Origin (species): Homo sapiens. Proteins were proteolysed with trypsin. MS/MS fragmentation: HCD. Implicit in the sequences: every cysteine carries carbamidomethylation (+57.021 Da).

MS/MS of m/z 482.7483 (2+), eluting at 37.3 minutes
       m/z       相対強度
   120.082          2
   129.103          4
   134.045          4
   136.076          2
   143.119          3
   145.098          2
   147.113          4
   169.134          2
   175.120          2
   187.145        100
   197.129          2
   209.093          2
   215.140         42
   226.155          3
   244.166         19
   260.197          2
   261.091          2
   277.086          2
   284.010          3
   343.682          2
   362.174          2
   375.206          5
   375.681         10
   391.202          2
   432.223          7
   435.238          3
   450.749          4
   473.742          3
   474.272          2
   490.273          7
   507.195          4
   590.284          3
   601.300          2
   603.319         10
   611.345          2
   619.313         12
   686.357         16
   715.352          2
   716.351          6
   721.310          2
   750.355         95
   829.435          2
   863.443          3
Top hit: TLM(+15.99)EVMPK (65%) or TLMEVM(+15.99)PK (30%)
Precursor neutral mass: 963.482 Da
Ions assigned, assuming the first:
187.145 → a2
750.355 → y6
215.140 → b2
244.166 → y2
686.357 → y6-CH4SO
375.681 → y6^2
603.319 → y5
432.223 → y7^2
375.206 → y3
507.195 → int M(+15.99)EVM
129.103 → y1-H2O
147.113 → y1
450.749 → p-CH4SO^2
590.284 → b5
863.443 → y7
473.742 → p-H2O^2
226.155 → y2-H2O
343.682 → y6-CH4SO^2
474.272 → y4
362.174 → b3
277.086 → int M(+15.99)E
197.129 → b2-H2O